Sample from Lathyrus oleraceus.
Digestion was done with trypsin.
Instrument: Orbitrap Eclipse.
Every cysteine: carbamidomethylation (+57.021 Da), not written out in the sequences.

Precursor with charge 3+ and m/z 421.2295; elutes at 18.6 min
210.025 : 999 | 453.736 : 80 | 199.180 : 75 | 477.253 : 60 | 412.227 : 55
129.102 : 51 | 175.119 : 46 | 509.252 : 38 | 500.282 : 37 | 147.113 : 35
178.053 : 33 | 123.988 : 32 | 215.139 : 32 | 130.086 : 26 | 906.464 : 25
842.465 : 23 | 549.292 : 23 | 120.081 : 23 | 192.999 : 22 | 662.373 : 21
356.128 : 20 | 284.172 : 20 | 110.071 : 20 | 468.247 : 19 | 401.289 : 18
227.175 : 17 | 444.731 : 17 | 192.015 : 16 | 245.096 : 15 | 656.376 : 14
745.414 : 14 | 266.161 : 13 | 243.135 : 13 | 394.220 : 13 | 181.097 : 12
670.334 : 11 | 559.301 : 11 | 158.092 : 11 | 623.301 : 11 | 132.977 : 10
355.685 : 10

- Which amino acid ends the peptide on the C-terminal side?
  Lysine, symbol K.

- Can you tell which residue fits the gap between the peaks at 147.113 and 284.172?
  Gap: 137.059 | Match: histidine (H) | Residue mass: 137.059

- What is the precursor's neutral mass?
  Mass (neutral) 1260.667 Da, computed as (m/z − 1.00728) × 3.

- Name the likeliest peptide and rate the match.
  LLEPM(+15.99)LHQHK (0.99)

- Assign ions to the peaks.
  147.113: y1
284.172: y2
412.227: y3
549.292: y4
662.373: y5
906.464: y7
453.736: y7^2
227.175: b2
129.102: y1-H2O
130.086: y1-NH3
266.161: y2-H2O
394.220: y3-H2O
745.414: y6-CH4SO
842.465: y7-CH4SO
509.252: y8-H2O^2
199.180: a2
623.301: int PM(+15.99)LHQ
110.071: H immonium